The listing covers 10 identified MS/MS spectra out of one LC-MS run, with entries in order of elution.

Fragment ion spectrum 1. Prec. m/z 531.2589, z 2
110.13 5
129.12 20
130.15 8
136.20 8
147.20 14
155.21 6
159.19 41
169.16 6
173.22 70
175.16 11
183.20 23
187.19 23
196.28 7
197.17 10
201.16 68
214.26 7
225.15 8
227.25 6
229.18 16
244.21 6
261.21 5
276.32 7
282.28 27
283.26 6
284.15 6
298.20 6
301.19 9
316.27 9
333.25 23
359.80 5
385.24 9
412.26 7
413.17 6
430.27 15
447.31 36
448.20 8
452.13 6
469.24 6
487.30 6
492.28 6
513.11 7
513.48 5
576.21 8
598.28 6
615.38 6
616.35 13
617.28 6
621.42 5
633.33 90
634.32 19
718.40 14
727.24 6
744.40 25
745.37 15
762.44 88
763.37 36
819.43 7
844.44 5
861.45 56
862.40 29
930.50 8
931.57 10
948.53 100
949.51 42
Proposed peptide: ISVEGENGEK, probability 0.99
PTMs: none
Labelled peaks:
ion	m/z
y1-H2O	129.12
y1	147.20
a2	173.22
b2-H2O	183.20
b2	201.16
y2	276.32
b3-H2O	282.28
y3-NH3	316.27
y3	333.25
b4-NH3	412.26
y4-NH3	430.27
y4	447.31
y4 isotope	448.20
y6-NH3	616.35
y6-NH3 isotope	617.28
y6	633.33
y6 isotope	634.32
y7-H2O	744.40
y7	762.44
y7 isotope	763.37
y8-NH3	844.44
y8	861.45
y8 isotope	862.40
y9-H2O	930.50
y9-NH3	931.57
y9	948.53
y9 isotope	949.51

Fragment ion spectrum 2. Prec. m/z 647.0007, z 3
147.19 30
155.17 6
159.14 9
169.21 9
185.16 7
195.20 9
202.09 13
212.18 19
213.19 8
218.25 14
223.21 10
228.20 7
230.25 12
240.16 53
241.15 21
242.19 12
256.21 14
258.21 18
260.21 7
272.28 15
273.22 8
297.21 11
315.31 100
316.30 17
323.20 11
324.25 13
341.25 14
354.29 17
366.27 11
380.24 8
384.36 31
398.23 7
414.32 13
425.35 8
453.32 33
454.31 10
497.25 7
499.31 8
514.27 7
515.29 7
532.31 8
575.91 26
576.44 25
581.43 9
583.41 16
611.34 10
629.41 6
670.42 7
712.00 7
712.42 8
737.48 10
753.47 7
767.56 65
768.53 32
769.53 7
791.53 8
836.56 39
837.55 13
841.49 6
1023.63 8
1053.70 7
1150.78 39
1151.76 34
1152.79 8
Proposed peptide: EQTGTSNAPGTKPGAQVPAK, probability 0.99
PTMs: none
Labelled peaks:
ion	m/z
y1	147.19
y2	218.25
a2	230.25
b2-H2O	240.16
b2	258.21
y3-H2O	297.21
y3	315.31
b3-H2O	341.25
y12+++ or y8++	384.36
b4-H2O	398.23
y4	414.32
b5-H2O	499.31
y12++	575.91
y13++	611.34
y7	670.42
y15++	712.00
y16-H2O++	753.47
y8	767.56
y8 isotope	768.53
y18++	841.49
y11	1053.70
y12	1150.78
y12 isotope	1151.76

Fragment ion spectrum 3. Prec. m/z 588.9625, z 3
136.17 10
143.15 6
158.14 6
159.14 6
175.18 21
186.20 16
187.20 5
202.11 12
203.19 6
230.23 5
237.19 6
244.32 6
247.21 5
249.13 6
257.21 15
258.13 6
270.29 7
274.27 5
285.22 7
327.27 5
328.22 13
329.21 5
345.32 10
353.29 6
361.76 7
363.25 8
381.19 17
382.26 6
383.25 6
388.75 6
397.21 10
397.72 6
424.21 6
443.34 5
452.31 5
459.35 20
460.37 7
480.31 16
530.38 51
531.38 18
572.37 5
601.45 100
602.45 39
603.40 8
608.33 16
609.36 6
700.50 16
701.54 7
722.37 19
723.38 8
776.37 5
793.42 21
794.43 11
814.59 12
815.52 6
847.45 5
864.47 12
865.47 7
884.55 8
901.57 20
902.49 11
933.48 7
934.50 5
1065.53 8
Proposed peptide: NEHVQNAASNVAANAVR, probability 0.99
PTMs: none
Labelled peaks:
ion	m/z
y1-NH3	158.14
y1	175.18
y4++	230.23
b2	244.32
y2-NH3	257.21
y2	274.27
y3-H2O	327.27
y3-NH3	328.22
y3	345.32
a3	353.29
b6++	361.76
b3-H2O	363.25
b3	381.19
b3 isotope	382.26
b7++	397.21
a4	452.31
y4	459.35
y4 isotope	460.37
b4	480.31
y5	530.38
y5 isotope	531.38
y6	601.45
y6 isotope	602.45
b5	608.33
y7	700.50
y7 isotope	701.54
b6	722.37
b6 isotope	723.38
b7-NH3	776.37
b7	793.42
b7 isotope	794.43
y8	814.59
y8 isotope	815.52
b8-NH3	847.45
b8	864.47
b8 isotope	865.47
y9-NH3	884.55
y9	901.57
y9 isotope	902.49
b9-H2O	933.48
b10	1065.53

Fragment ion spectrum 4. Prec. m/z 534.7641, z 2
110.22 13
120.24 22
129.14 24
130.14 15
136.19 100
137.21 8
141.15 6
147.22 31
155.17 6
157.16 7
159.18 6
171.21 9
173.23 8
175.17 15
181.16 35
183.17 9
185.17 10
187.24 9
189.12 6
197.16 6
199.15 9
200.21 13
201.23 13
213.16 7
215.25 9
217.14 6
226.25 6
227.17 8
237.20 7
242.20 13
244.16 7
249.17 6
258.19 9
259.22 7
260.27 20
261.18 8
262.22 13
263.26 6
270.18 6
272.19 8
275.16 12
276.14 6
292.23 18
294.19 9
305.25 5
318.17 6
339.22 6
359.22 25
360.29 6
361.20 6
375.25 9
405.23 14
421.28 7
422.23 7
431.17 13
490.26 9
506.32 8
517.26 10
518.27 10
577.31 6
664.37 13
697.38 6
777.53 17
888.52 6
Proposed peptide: YQISSDDLK, probability 0.99
PTMs: none
Labelled peaks:
ion	m/z
y1-H2O	129.14
y1	147.22
y2-H2O	242.20
y2	260.27
b2-NH3	275.16
b2	292.23
y3	375.25
b3	405.23
y4	490.26
y5	577.31
y6	664.37
y7	777.53
y8-NH3	888.52

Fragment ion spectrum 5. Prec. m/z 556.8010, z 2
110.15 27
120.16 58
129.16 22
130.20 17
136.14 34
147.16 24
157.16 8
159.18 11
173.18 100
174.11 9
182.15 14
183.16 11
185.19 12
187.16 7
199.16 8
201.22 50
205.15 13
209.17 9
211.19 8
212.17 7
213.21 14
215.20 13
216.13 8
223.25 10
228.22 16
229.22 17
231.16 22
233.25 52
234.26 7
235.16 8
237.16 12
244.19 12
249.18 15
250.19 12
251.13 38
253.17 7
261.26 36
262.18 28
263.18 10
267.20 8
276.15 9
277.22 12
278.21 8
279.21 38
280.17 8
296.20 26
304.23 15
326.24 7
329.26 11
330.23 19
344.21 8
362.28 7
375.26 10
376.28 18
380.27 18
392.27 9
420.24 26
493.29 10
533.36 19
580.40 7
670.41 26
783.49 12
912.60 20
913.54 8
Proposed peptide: SLEIHIGTDK, probability 0.99
PTMs: none
Labelled peaks:
ion	m/z
imm(H)	110.15
y1-H2O	129.16
y1	147.16
a2	173.18
b2	201.22
y2-H2O	244.19
y2	262.18
y5++	267.20
b3	330.23
y7++	392.27
y4	420.24
y5	533.36
b5	580.40
y6	670.41
y7	783.49
y8	912.60
y8 isotope	913.54

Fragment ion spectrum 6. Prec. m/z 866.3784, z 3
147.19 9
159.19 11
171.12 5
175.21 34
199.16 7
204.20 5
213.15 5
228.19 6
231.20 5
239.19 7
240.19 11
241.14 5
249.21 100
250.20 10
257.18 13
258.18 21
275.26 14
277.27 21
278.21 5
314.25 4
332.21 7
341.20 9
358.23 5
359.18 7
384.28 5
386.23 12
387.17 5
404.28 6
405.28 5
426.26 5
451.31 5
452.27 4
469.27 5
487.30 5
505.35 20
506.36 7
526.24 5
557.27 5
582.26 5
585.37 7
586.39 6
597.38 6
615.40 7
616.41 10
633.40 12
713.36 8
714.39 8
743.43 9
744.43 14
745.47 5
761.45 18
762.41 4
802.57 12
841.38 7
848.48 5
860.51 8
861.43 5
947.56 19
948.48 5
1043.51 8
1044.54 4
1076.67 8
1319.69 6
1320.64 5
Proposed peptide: YIM(ox)DNSHQQSDWESVQQTEQK, probability 0.85 / YIMDNSHQQSDW(ox)ESVQQTEQK, probability 0.10
The doubt is over which residue is modified.
PTMs: oxidation on M3
Labelled peaks, assuming the first:
ion	m/z
y1	147.19
imm(W)	159.19
a2	249.21
y2-H2O	257.18
y2-NH3	258.18
y2	275.26
b2	277.27
y3-H2O	386.23
y3	404.28
y4-H2O	487.30
y4	505.35
y4 isotope	506.36
y5-H2O	615.40
y5-NH3	616.41
y5	633.40
y6-H2O	743.43
y6-NH3	744.43
y6-NH3 isotope	745.47
y6	761.45
y6 isotope	762.41
y7	860.51
y7 isotope	861.43
y8	947.56
y8 isotope	948.48
y9	1076.67

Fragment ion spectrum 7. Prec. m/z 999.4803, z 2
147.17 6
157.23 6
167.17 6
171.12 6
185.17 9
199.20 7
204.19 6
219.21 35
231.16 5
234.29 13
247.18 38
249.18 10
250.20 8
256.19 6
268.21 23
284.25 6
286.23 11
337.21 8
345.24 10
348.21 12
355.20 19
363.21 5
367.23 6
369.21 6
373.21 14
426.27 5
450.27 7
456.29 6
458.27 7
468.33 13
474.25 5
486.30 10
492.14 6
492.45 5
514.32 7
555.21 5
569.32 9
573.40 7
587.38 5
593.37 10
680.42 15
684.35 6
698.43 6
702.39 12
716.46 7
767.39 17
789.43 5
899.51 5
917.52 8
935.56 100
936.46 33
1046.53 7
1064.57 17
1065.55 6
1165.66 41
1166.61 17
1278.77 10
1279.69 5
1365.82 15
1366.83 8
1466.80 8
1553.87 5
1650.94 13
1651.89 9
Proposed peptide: VFTPSTSITEPASSTEESK, probability 0.99
PTMs: none
Labelled peaks:
ion	m/z
y1	147.17
a2	219.21
y2	234.29
b2	247.18
y3-H2O	345.24
b3	348.21
y3	363.21
y9++	468.33
y4-H2O	474.25
y4	492.45
b5-H2O	514.32
y5	593.37
y6	680.42
b7-H2O	702.39
y7	767.39
y9-H2O	917.52
y9	935.56
y9 isotope	936.46
y10-H2O	1046.53
y10	1064.57
y10 isotope	1065.55
y11	1165.66
y11 isotope	1166.61
y12	1278.77
y12 isotope	1279.69
y13	1365.82
y13 isotope	1366.83
y14	1466.80
y15	1553.87
y16	1650.94
y16 isotope	1651.89

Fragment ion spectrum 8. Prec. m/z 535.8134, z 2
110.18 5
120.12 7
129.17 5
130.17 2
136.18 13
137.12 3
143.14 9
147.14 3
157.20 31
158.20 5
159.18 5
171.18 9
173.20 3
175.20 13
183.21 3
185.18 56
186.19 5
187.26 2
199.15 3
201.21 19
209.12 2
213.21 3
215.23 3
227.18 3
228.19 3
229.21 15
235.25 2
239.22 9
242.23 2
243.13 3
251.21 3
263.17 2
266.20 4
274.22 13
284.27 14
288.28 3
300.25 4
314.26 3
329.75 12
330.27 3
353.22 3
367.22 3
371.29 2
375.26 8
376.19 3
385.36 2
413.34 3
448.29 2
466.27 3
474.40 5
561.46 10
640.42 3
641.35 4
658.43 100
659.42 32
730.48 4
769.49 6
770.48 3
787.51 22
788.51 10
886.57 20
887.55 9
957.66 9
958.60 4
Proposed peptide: LAVEPSVSIR, probability 0.99
PTMs: none
Labelled peaks:
ion	m/z
a2 or y1-H2O	157.20
y1	175.20
b2	185.18
b3-H2O	266.20
b3	284.27
y2	288.28
y6++	329.75
y3	375.26
y3 isotope	376.19
b4	413.34
y4	474.40
y5	561.46
y6-H2O	640.42
y6-NH3	641.35
y6	658.43
y6 isotope	659.42
y7-H2O	769.49
y7	787.51
y7 isotope	788.51
y8	886.57
y8 isotope	887.55
y9	957.66
y9 isotope	958.60

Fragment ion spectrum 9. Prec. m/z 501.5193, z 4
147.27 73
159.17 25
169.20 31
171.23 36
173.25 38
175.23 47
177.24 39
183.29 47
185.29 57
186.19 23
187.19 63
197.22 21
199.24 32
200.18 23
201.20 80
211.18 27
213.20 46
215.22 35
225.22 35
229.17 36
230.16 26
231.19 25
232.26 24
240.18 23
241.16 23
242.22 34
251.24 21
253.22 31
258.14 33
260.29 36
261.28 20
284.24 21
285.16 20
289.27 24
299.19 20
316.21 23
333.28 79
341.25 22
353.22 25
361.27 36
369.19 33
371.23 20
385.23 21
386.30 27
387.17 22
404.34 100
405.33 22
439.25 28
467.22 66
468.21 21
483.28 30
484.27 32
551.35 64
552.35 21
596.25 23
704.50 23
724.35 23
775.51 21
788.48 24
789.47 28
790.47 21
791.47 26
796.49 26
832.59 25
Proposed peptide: LQEQVHADHLQETITLK, probability 0.90
PTMs: none
Labelled peaks:
ion	m/z
y1	147.27
b2	242.22
y2	260.29
y3	361.27
b3	371.23
y6	704.50
b7-H2O	788.48
b7-NH3	789.47
y7	832.59

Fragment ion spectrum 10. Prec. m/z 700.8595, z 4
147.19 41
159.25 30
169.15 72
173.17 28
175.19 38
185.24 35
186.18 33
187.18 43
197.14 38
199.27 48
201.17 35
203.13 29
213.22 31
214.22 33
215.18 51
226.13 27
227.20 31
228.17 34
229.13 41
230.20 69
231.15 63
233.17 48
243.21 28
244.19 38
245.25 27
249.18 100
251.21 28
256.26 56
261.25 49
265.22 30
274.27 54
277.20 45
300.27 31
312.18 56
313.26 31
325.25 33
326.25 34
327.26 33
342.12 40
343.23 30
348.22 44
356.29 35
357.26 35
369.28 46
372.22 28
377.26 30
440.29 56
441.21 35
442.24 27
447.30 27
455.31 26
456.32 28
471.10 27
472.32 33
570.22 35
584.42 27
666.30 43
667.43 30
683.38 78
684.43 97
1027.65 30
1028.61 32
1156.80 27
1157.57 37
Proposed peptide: EFPVDGALNVLTQFLESNLEHVSNK, probability 0.90
PTMs: none
Labelled peaks:
ion	m/z
y1	147.19
y2-H2O	243.21
a2	249.18
y2	261.25
b2	277.20
y3	348.22
y4	447.30
b4-H2O	455.31
y8++	471.10
y5	584.42
y9	1027.65
y10	1156.80

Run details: The sample material stems from Apis mellifera. Conditions of this sample: material: hemocytes; extract: cell-surface tryptic shaving peptides. Cleavage enzyme: trypsin. Tandem mass spectra were obtained on Orbitrap Exploris 240 by means of HCD fragmentation. Fragment masses are of low resolution, good to about 0.5 m/z.